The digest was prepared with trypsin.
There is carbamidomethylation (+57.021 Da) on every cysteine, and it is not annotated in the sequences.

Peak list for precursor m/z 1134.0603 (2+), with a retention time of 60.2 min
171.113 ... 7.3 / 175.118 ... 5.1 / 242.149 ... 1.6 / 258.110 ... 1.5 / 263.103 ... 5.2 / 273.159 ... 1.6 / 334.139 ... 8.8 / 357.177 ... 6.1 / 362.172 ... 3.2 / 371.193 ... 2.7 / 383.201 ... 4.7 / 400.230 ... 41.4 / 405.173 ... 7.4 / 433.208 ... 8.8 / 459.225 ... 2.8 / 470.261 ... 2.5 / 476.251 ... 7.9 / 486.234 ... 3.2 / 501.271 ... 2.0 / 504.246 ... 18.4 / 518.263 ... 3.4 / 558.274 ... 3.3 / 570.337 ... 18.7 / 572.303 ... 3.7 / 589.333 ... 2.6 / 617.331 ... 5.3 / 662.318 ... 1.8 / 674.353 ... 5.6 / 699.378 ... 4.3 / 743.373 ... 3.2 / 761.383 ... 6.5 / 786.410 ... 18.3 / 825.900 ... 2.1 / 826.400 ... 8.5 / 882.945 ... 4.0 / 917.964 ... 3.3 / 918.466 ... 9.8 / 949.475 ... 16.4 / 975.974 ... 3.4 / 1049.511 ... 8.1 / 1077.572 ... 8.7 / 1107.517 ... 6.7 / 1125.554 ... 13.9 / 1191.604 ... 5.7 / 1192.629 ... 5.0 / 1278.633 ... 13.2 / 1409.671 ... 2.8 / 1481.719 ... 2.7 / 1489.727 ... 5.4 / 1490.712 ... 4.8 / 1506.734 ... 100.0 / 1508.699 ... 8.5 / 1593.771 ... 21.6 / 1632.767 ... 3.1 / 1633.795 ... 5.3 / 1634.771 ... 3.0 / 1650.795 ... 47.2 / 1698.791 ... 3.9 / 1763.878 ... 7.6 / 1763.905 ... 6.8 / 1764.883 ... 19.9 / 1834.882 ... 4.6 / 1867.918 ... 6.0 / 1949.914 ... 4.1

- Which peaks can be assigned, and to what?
  175.118 y1 | 400.230 y4 | 570.337 y6 | 699.378 y7 | 786.410 y8 | 949.475 y9 | 1077.572 y10 | 1191.604 y11 | 1278.633 y12 | 1409.671 y13 | 1506.734 y14 | 1593.771 y15 | 1650.795 y16 | 825.900 y16^2 | 1763.878 y17 | 917.964 y18^2 | 1949.914 y19 | 171.113 b2 | 433.208 b4 | 504.246 b5 | 617.331 b6 | 674.353 b7 | 761.383 b8 | 1481.719 b14 | 383.201 y4-17 | 1489.727 y14-17 | 1632.767 y16-18 | 486.234 b5-18 | 743.373 b8-18 | 476.251 a5 | 589.333 a6 | 1125.554 precursor-17^2 | 242.149 int. ALG | 263.103 int. FD | 334.139 int. FDA | 357.177 int. DALG | 362.172 int. VFD | 558.274 int. PMSNK

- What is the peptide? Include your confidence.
  AVFDALGSPMSNKYSEGLPGAR
Certainty: 0.99
Lower-ranked matches: nothing close

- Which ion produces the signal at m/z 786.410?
  m/z: 786.410 | Ion: y8 | Description: the last 8 residues (SEGLPGAR), charge 1+

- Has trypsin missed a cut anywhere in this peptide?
  The chain stayed uncut after K13, which makes 1.

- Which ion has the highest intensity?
  Peak at m/z 1506.734, assigned y14: the last 14 residues (PMSNKYSEGLPGAR), charge 1+.